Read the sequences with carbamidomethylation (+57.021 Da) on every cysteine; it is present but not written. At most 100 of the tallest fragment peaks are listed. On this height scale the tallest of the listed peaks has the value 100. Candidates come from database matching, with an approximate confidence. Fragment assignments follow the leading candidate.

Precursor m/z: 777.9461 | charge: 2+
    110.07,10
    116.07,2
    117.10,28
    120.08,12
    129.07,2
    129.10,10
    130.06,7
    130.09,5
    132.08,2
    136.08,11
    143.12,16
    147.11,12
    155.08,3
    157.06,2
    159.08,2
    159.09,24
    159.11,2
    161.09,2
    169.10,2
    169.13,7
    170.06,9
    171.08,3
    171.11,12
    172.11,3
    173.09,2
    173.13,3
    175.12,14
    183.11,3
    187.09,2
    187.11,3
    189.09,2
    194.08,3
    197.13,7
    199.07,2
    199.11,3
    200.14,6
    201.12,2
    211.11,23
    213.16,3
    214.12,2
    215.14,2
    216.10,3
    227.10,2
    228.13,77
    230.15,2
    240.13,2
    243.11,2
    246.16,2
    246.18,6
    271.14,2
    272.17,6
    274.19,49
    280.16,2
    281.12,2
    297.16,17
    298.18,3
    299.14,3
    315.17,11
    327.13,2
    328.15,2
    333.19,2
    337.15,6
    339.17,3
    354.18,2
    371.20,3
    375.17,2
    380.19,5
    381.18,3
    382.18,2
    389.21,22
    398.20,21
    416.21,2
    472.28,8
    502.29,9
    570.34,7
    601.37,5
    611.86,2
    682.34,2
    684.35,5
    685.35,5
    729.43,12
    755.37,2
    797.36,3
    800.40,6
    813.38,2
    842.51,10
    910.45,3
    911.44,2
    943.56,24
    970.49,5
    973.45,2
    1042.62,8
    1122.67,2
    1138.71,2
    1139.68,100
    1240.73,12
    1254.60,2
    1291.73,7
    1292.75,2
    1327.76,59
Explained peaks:
161.09 ST-CO internal
169.13 PV-CO internal
171.08 ST-H2O internal
171.11 TP-CO internal
173.13 VT-CO internal
175.12 y1+
183.11 VT-H2O internal
189.09 ST internal
197.13 PV internal
199.11 TP internal
200.14 a2+
201.12 VT internal
211.11 b2-NH3+
213.16 VI internal
215.14 TI internal
216.10 QS internal
228.13 b2+
274.19 y2+
280.16 TPV-H2O internal
297.16 b3-H2O+
298.18 TPV internal
315.17 b3+
389.21 y3+
398.20 b4-H2O+
416.21 b4+
502.29 y4+
570.34 y10++
601.37 y5+
611.86 y11-H2O++
729.43 y6+
842.51 y7+
943.56 y8+
1042.62 y9+
1139.68 y10+
1240.73 y11+
1327.76 y12+
Peptide matches:
1. VQSTPVTIQVIN[Deamidated]VR, 0.99
Modifications: deamidation on N12
Formula: C68H119N19O22
Calculated mass: 1553.8777 Da
Mass error: -0.0 ppm
Bond coverage: 12 of 13
Protein match: Desmoglein-3 (DSG3, P32926)
Residues: 365-378
Organism: Homo sapiens
Observed mass: 1553.878 Da

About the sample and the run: Sample species: Homo sapiens. Serum autoantibodies from pemphigus patients were affinity-purified on the autoantigen desmoglein, and the bound and unbound antibody fractions were sequenced by mass spectrometry. The aim was to define the clonal diversity and variable gene usage of the serum autoantibody response and compare it with genetic (phage display) data. Some patients were sampled repeatedly over years to follow clonal dynamics. Experimental condition: material: serum antibodies; extract: desmoglein affinity-purified (bound) fraction; method: LC-MS/MS, Q Exactive Plus. Protein digestion was performed with trypsin. Peptide fragmentation: HCD.